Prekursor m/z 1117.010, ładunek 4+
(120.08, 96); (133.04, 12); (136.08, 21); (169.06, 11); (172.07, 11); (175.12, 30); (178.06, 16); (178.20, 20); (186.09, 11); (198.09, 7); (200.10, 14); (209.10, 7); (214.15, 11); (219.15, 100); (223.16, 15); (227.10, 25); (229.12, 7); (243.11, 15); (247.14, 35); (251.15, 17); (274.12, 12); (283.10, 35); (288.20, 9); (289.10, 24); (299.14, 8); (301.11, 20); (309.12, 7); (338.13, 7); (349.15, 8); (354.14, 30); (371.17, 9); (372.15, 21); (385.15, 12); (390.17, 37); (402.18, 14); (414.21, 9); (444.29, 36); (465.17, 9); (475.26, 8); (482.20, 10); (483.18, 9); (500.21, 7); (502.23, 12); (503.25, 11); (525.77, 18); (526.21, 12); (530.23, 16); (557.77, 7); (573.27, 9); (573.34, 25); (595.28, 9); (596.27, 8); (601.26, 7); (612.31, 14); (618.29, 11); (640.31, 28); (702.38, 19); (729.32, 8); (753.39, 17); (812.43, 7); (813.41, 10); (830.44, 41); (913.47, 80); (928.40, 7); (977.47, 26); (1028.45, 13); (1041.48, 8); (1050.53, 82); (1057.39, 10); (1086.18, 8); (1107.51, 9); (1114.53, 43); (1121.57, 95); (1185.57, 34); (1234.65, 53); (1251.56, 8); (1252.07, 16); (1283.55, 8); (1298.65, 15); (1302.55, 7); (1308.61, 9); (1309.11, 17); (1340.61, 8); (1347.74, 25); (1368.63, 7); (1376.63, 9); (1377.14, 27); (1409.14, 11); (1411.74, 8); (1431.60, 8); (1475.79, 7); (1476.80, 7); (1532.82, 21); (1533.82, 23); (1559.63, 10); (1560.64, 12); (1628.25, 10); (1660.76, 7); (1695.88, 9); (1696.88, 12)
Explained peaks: y1 175.12, y2 288.20, y4 444.29, y5 573.34, y6 702.38, y7 830.44, y8 977.47, y9 1114.53, y9(2+) 557.77, y10 1185.57, y11 1298.65, y12 1411.74, y22(2+) 1283.55, b2 247.14, b6 618.29, y7-18 812.43, y7-17 813.41, y8-64 913.47, y9-64 1050.53, y9-64(2+) 525.77, y10-64 1121.57, y11-64 1234.65, y12-64 1347.74, y13-64 1475.79, y14-64 1532.82, y15-64 1695.88, y22-64(2+) 1251.56, b5-17 530.23, b6-17 601.26, b7-17 729.32, a2 219.15, int GNA 243.11, int EGN-18 283.10, int EGN 301.11, int YGQ 349.15, int GNAQ 371.17, int EGNA 372.15, int PEY 390.17, int QLC(cam) 402.18, int YIH 414.21, int PEYI 503.25, int HIC(cam)D 526.21, int PEYIH 640.31, int PEYIHI 753.39, immonium F 120.08, immonium C(cam) 133.04, immonium Y 136.08, y22-64(2+) 13C 1252.07, y13-64 13C 1476.80, y14-64 13C 1533.82, y15-64 13C 1696.88
Proposed peptide: FVEGNAQLC(cam)QPEYIHIC(cam)DGSEEEYGQLLAHM(ox)QEEGVIR
How sure: highly likely, 90%
Other possibilities: -
Theoretical neutral mass: 4464.0097 Da
Share of listed intensity explained: 70%
Backbone bonds with an ion: 14 of 37
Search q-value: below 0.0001
Source protein: Phosphoenolpyruvate carboxykinase, cytosolic [GTP] (Pck1, Q9Z2V4)
Location: 30-67
Neutral mass: 4464.011 Da
Order not shown by the fragments: F1-V2, E3-A6, Q7-I16, C17-Q26, G35-V36

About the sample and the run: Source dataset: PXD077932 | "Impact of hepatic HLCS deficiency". Sample: Mus musculus. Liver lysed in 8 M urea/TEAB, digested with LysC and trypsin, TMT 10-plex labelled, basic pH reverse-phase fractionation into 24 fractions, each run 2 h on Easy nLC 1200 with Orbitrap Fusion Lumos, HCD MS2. The sample: run type: fraction series; material: liver; genotype: Hlcs floxed; time: 24 h fasted; tmt mix: eGFP-injected control and iCre-injected Hlcs liver knockout; fraction: 24. Proteolysis was carried out with trypsin. Data were collected with HCD fragmentation on Orbitrap Fusion Lumos.